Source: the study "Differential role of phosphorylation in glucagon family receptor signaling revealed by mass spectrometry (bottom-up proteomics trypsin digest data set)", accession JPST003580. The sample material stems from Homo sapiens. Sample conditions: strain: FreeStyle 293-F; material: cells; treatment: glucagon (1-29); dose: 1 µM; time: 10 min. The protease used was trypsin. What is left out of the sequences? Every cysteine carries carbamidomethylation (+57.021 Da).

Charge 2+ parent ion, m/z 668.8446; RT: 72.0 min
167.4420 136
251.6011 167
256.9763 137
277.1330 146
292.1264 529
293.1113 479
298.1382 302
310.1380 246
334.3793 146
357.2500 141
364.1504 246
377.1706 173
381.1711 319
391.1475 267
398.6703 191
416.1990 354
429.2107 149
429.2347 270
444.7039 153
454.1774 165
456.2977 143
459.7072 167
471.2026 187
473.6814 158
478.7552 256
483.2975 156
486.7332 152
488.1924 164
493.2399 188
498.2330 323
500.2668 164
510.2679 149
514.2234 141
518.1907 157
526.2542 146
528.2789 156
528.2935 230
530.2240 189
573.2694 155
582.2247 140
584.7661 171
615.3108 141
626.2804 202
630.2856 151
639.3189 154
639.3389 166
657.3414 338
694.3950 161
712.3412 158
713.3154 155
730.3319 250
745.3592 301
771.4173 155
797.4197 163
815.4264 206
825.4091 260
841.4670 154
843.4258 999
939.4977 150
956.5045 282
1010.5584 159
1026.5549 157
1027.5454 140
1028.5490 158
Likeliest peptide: WEVLDSLLAQY
How sure: 0.98
Alternative assignments: nothing close
Modified residues: none
Formula: C63H93N13O19
Calculated mass: 1335.6711 Da
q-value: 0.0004
Protein: Insulin-like growth factor 2 mRNA-binding protein 1 (IGF2BP1, Q9NZI8)
Species: Homo sapiens
Termini: one end was not made by the enzyme
Stretches of unproven order: W1-L4, D5-S6, Q10-Y11
Interpreted peaks:
* 292.1264 = y2-H2O
* 293.1113 = y2-NH3
* 310.1380 = y2
* 364.1504 = y3-NH3
* 381.1711 = y3
* 429.2347 = internal LDSL
* 510.2679 = b4-H2O
* 528.2789 = b4
* 712.3412 = b6-H2O
* 730.3319 = b6
* 815.4264 = a7
* 825.4091 = b7-H2O
* 843.4258 = b7
* 956.5045 = b8
* 1027.5454 = b9
* 1028.5490 = b9 13C